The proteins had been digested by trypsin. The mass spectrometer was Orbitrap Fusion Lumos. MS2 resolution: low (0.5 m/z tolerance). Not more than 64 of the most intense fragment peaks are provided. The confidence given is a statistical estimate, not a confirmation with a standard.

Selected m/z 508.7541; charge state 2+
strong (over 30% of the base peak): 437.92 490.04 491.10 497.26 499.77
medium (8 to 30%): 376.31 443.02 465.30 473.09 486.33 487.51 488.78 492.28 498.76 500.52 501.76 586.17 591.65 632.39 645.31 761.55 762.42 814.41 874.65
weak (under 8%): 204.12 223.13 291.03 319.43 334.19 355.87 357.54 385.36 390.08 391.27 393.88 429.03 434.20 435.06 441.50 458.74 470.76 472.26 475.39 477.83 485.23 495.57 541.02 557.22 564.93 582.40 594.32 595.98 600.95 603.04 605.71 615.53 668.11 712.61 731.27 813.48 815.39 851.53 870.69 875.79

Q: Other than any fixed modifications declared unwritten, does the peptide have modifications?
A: No, nothing to report.

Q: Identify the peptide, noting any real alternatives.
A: AALEQQGDGK
P(correct): 0.99
Other candidates: nothing close

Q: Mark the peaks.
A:
  204.12 y2
  319.43 y3
  376.31 y4
  385.36 b4
  437.92 y8^2+
  486.33 y5-H2O
  499.77 precursor-H2O^2+
  632.39 y6
  761.55 y7
  762.42 y7 iso1
  813.48 b8
  870.69 b9
  874.65 y8
  875.79 y8 iso1

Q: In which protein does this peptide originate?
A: 4-hydroxy-4-methyl-2-oxoglutarate aldolase (SELMODRAFT_133175, D8T6M3), residues 54 to 63 (not unique: other genes encoding it, 1).

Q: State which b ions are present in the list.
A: b4, b8 and b9.